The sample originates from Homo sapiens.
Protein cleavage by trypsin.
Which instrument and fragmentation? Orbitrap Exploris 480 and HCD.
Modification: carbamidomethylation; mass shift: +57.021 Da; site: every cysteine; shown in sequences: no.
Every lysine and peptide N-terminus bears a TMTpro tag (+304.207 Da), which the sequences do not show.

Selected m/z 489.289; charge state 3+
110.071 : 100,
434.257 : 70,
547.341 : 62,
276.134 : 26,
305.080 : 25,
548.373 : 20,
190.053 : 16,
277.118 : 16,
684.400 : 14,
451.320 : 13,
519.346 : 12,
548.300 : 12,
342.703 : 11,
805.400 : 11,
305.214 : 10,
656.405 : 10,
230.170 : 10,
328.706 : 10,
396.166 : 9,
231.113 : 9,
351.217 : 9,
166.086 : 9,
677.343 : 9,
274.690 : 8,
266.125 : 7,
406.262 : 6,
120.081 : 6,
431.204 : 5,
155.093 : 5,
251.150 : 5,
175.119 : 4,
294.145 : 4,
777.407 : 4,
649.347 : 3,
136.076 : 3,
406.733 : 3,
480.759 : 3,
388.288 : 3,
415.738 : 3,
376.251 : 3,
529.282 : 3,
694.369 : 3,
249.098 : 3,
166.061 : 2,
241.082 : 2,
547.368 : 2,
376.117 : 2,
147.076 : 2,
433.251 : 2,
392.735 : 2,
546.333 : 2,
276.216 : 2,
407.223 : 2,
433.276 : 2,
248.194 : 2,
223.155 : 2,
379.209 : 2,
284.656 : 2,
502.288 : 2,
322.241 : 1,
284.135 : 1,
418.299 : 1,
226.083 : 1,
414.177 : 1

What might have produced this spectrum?
ENEQIPK [0.95]

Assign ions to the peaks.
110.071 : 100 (unassigned),
434.257 : 70 (b(1)),
547.341 : 62 (unassigned),
276.134 : 26 (unassigned),
305.080 : 25 (unassigned),
548.373 : 20 (y(2)),
190.053 : 16 (unassigned),
277.118 : 16 (unassigned),
684.400 : 14 (unassigned),
451.320 : 13 (y(1)),
519.346 : 12 (unassigned),
548.300 : 12 (b(2)),
342.703 : 11 (unassigned),
805.400 : 11 (b(4)),
305.214 : 10 (cleaved tag),
656.405 : 10 (unassigned),
230.170 : 10 (unassigned),
328.706 : 10 (unassigned),
396.166 : 9 (unassigned),
231.113 : 9 (unassigned),
351.217 : 9 (unassigned),
166.086 : 9 (unassigned),
677.343 : 9 (b(3)),
274.690 : 8 (y(2) 2+),
266.125 : 7 (unassigned),
406.262 : 6 (a(1)),
120.081 : 6 (unassigned),
431.204 : 5 (unassigned),
155.093 : 5 (unassigned),
251.150 : 5 (unassigned),
175.119 : 4 (unassigned),
294.145 : 4 (unassigned),
777.407 : 4 (a(4)),
649.347 : 3 (a(3)),
136.076 : 3 (unassigned),
406.733 : 3 (unassigned),
480.759 : 3 (unassigned),
388.288 : 3 (unassigned),
415.738 : 3 (unassigned),
376.251 : 3 (unassigned),
529.282 : 3 (unassigned),
694.369 : 3 (unassigned),
249.098 : 3 (unassigned),
166.061 : 2 (unassigned),
241.082 : 2 (unassigned),
547.368 : 2 (unassigned),
376.117 : 2 (unassigned),
147.076 : 2 (unassigned),
433.251 : 2 (unassigned),
392.735 : 2 (unassigned),
546.333 : 2 (unassigned),
276.216 : 2 (unassigned),
407.223 : 2 (unassigned),
433.276 : 2 (unassigned),
248.194 : 2 (unassigned),
223.155 : 2 (unassigned),
379.209 : 2 (unassigned),
284.656 : 2 (unassigned),
502.288 : 2 (unassigned),
322.241 : 1 (unassigned),
284.135 : 1 (unassigned),
418.299 : 1 (unassigned),
226.083 : 1 (unassigned),
414.177 : 1 (unassigned)

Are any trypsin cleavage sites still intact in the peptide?
The peptide contains none.

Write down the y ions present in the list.
y1 and y2.